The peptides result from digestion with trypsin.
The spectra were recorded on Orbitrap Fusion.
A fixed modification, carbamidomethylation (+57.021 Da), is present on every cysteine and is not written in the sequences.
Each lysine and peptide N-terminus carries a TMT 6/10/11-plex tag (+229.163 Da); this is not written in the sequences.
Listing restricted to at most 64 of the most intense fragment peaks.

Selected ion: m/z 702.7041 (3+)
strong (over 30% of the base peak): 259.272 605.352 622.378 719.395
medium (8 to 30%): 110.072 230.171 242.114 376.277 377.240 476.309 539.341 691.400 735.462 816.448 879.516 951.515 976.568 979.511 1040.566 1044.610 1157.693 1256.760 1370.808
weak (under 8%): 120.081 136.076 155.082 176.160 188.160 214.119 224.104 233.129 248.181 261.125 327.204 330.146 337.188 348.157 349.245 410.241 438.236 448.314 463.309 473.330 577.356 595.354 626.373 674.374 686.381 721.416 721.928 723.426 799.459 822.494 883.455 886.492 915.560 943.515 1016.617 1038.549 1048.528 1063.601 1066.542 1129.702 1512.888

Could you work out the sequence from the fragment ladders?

Neutral precursor mass: 2105.090 Da, from m/z 702.7041 at charge 3+.

The y ladder begins at 19.018 (water plus a proton) and is read from the C-terminus:
y1 376.277: +357.259 = K(+229.16)
y2 539.341: +163.064 = Y
y3 686.381: +147.040 = M(+15.99)
y4 799.459: +113.078 = L/I
y5 886.492: +87.033 = S
y6 943.515: +57.023 = G
y7 1040.566: +97.051 = P
MH+ minus the last y ion: 1065.53 = an unresolved gap

The b ions, taken from the N-terminus, build up from a proton (1.007):
b1 377.240: +376.233 = F with the terminal +229.16
b2 476.309: +99.069 = V
b3 605.352: +129.043 = E
b4 719.395: +114.043 = N
b5 816.448: +97.053 = P
b6 979.511: +163.063 = Y
b7 1066.542: +87.031 = S

Assigned peptide FVENPYSPGSLM(+15.99)YK, theoretical mass 2105.091 Da. The steps do not tell L from I, so the letters chosen there are not shown by the ladders.

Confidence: 99%
Ion assignments: 376.277 (y(1)), 539.341 (y(2)), 686.381 (y(3)), 799.459 (y(4)), 886.492 (y(5)), 943.515 (y(6)), 1040.566 (y(7)), 377.240 (b(1)), 476.309 (b(2)), 605.352 (b(3)), 719.395 (b(4)), 816.448 (b(5)), 979.511 (b(6)), 1066.542 (b(7)), 622.378 (y(3)-CH4SO), 735.462 (y(4)-CH4SO), 822.494 (y(5)-CH4SO), 879.516 (y(6)-CH4SO), 976.568 (y(7)-CH4SO), 1063.601 (y(8)-CH4SO), 1048.528 (b(7)-H2O), 349.245 (a(1)), 448.314 (a(2)), 577.356 (a(3)), 691.400 (a(4)), 951.515 (a(6)), 1038.549 (a(7)), 155.082 (int PG), 224.104 (int SPG-H2O), 233.129 (int PY-CO), 242.114 (int SPG), 261.125 (int PY), 330.146 (int PYS-H2O), 348.157 (int PYS), 120.081 (imm(F)), 136.076 (imm(Y)), 230.171 (tag ion)